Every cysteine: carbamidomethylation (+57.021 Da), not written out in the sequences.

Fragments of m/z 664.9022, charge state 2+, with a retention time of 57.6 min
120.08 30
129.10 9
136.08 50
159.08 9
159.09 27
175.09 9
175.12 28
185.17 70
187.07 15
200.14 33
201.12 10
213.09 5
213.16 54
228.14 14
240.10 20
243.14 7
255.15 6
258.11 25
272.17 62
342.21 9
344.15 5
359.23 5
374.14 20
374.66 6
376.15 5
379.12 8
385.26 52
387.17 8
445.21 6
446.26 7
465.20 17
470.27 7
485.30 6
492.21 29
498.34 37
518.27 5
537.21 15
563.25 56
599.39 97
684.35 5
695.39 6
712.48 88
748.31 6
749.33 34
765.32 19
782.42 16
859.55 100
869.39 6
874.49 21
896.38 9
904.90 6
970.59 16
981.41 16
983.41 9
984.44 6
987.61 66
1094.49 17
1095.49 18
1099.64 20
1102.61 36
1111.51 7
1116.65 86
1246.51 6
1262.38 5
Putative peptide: VLEQFLTILPR
Estimated probability: 99%
Alternatives: nothing close
Calculated mass: 1327.7864 Da; Intensity explained: 58%; Cleavages seen: 9 of 10
Assigned peaks: 120.08 immonium F | 175.12 y(1)+ | 185.17 a(2)+ | 213.16 b(2)+ | 240.10 int. EQ-H2O | 243.14 int. LE | 255.15 y(2)-NH3+ | 258.11 int. EQ | 272.17 y(2)+ | 342.21 b(3)+ | 385.26 y(3)+ | 470.27 b(4)+ | 485.30 y(8)-H2O++ | 498.34 y(4)+ | 518.27 int. LEQF | 599.39 y(5)+ | 712.48 y(6)+ | 859.55 y(7)+ | 970.59 y(8)-NH3+ | 987.61 y(8)+ | 1116.65 y(9)+

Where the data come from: Biological source: Homo sapiens. Spectra were acquired by HCD fragmentation.